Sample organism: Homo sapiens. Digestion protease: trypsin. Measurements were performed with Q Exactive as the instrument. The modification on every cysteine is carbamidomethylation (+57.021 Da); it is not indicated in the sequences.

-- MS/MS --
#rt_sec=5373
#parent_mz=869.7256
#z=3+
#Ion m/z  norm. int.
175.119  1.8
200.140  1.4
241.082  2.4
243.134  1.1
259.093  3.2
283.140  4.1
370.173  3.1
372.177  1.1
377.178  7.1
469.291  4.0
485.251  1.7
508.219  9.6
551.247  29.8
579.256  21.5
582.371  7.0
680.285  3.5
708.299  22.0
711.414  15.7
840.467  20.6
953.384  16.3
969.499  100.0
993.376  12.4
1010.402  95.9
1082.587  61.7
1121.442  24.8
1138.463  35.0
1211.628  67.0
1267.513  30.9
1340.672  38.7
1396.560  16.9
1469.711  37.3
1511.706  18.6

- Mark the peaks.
  969.50 (b8) | 1010.40 (y9) | 1211.63 (b10) | 1082.59 (b9) | 1340.67 (b11) | 1469.71 (b12) | 1138.46 (y10) | 1267.51 (y11) | 1121.44 (y10-17) | 708.30 (y6) | 579.26 (y5) | 840.47 (b7) | 1396.56 (y12) | 953.38 (y8) | 711.41 (b6) | 993.38 (y9-17) | 508.22 (y4) | 377.18 (y3) | 582.37 (b5) | 469.29 (b4) | 259.09 (EE internal) | 241.08 (EE-18 internal) | 175.12 (y1) | 485.25 (b8(2+)) | 243.13 (LE internal) | 372.18 (LEE internal)

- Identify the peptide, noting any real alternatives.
  - RIAQLEEELEEEQGNMEAMSDR | 0.99